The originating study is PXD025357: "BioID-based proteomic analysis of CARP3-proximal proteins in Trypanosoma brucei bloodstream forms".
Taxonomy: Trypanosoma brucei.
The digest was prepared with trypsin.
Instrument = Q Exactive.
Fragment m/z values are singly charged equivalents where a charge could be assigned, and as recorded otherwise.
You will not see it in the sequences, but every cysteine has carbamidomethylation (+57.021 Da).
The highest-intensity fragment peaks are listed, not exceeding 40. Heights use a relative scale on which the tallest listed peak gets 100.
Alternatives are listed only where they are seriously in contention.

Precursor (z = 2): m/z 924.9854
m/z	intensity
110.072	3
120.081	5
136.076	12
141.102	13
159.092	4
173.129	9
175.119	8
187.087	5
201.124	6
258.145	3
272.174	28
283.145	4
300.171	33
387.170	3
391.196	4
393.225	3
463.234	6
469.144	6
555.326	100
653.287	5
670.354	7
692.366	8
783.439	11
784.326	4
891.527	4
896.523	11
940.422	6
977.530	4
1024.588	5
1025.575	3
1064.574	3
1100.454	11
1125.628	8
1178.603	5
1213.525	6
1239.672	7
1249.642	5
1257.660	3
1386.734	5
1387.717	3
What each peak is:
y1	175.119
y2	272.174
y5	555.326
y6	670.354
y7	783.439
y8	896.523
y9	1024.588
y10	1125.628
y11	1239.672
y12	1386.734
b2	300.171
b3	463.234
imm(F)	120.081
imm(Y)	136.076
imm(W)	159.092
Possible identities:
1) LWYFNTQILDPSVPR (confidence 0.99)
Modifications: none
Molecular formula: C88H129N21O23
Calculated mass: 1847.9570 Da
Precursor mass error: -0.4 ppm
Share of listed intensity explained: 66%
Backbone bonds with an ion: 11 of 14
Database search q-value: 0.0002
Source protein: glutamate--tRNA ligase (Tb06.26G9.450, Q587C5)
Residues: 348-362
Neutral mass: 1847.956 Da